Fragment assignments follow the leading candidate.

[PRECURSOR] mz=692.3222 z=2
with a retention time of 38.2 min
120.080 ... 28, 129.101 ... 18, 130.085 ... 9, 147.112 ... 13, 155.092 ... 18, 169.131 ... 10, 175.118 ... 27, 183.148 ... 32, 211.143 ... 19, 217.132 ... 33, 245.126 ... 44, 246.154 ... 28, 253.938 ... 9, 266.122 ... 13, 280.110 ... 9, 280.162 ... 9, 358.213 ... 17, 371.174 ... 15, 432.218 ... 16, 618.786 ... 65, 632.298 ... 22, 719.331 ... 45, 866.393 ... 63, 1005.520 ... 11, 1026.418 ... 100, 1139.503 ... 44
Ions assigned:
- 175.118: y1 +R
- 246.154: y2 +A
- 432.218: y4 +GE
- 632.298: y6 +AE
- 719.331: y7 +S
- 866.393: y8 +F
- 1026.418: y9 +C[+57.0215]
- 1139.503: y10 +L
- 618.786: y11++ +P
- 245.126: b2 +FP
- 358.213: b3 +L
- 217.132: a2
- 183.148: int(PL-CO)
- 211.143: int(PL)
- 371.174: int(PLC[+57.0215])
- 120.080: F immonium
Ranking:
  FPLC[+57.0215]FSAEGEAR, probability 99%
Modifications: carbamidomethylation on C4; Precursor error: +0.7 ppm; Explained intensity: 83%; Backbone bonds with an ion: 9 of 11; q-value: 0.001

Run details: Proteolytic enzyme: trypsin. Note that the data were acquired on Orbitrap Exploris 480 with HCD fragmentation.